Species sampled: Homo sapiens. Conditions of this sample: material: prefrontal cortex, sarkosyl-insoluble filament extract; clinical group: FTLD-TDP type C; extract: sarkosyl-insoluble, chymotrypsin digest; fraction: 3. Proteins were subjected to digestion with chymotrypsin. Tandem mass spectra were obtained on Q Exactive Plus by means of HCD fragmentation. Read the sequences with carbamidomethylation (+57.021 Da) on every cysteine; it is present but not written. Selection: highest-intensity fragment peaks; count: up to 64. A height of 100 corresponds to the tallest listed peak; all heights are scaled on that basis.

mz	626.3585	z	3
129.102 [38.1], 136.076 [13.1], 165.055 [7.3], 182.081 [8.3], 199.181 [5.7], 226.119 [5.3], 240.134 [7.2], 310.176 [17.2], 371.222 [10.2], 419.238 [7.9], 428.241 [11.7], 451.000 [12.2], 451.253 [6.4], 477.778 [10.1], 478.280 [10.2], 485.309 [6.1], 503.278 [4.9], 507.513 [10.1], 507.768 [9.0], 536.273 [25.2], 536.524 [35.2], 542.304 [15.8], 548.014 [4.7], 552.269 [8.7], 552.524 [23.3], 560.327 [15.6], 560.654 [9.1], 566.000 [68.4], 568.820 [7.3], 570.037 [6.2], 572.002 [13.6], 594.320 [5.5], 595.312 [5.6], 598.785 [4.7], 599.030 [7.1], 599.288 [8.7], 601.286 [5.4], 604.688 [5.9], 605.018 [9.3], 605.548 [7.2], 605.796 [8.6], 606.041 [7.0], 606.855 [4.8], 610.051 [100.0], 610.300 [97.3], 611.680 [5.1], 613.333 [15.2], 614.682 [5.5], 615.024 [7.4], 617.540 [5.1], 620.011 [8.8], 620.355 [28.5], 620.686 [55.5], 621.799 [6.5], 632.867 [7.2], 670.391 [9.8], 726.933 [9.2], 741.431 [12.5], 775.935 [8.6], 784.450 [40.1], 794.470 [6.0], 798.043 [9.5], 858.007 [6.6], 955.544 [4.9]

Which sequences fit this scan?
RKQAEKNVEKKIDKY - 99%

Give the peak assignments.
imm. Y (136.076) | y1 (182.081) | y2 (310.176) | b6^2 (371.222) | b7-H2O^2 (419.238) | b7^2 (428.241) | b8^2 (477.778) | b8^2 isotope (478.280) | int(VEKK) (485.309) | y8-NH3^2 (503.278) | b9^2 (542.304) | y9^2 (568.820) | b5 (613.333) | precursor-H2O^3 (620.355) | precursor-NH3^3 (620.686) | y10^2 (632.867) | b11^2 (670.391) | b12^2 (726.933) | b6 (741.431) | b13-NH3^2 (775.935) | b13^2 (784.450) | y6 (794.470)

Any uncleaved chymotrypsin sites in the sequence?
Zero.

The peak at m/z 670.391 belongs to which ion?
The identity of the m/z 670.391 peak is b11^2: the first 11 residues (RKQAEKNVEKK), charge 2+.

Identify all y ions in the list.
y1, y2, y6, y9 and y10.